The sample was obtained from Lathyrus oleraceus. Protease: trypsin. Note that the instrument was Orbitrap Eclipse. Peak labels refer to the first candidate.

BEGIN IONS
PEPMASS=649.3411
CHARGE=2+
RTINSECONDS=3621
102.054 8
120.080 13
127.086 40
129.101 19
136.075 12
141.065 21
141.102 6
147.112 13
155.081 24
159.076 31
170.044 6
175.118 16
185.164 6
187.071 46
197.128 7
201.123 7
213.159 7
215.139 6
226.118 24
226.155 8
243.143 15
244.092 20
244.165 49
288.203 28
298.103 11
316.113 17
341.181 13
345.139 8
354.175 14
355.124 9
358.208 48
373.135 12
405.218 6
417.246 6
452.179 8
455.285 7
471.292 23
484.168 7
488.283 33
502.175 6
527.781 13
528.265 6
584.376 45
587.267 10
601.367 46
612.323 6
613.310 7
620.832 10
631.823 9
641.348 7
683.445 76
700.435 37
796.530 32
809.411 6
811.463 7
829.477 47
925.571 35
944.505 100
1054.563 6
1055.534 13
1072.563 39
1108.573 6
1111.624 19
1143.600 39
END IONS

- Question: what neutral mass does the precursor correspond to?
  1296.668 Da, calculated as (m/z − 1.00728) × 2.

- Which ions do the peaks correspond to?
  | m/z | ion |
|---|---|
| 175.118 | y1 +R |
| 288.203 | y2 +L |
| 417.246 | y3 +E |
| 488.283 | y4 +A |
| 601.367 | y5 +I |
| 700.435 | y6 +V |
| 829.477 | y7 +E |
| 944.505 | y8 +D |
| 1072.563 | y9 +Q |
| 1143.600 | y10 +A |
| 620.832 | y11^2 +P |
| 155.081 | b2 +GP |
| 226.118 | b3 +A |
| 354.175 | b4 +Q |
| 811.463 | y7-18 |
| 1055.534 | y9-17 |
| 527.781 | y9-18^2 |
| 612.323 | y11-17^2 |
| 452.179 | b5-17 |
| 127.086 | a2 |
| 185.164 | int(VI-28) |
| 213.159 | int(VI) |
| 244.092 | int(QD) |
| 355.124 | int(QDE-18) |
| 373.135 | int(QDE) |
| 102.054 | Imm-E |

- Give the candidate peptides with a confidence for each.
  GPAQDEVIAELR
Confidence in the match: 99%
Other contenders: none

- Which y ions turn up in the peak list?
  y1, y2, y3, y4, y5, y6, y7, y8, y9, y10 and y11.

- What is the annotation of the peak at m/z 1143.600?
  m/z 1143.600 is identified as y10, representing the last 10 residues (AQDEVIAELR), charge 1+.

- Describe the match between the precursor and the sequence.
  Calculated m/z 649.3410 implies an error of +0.2 ppm.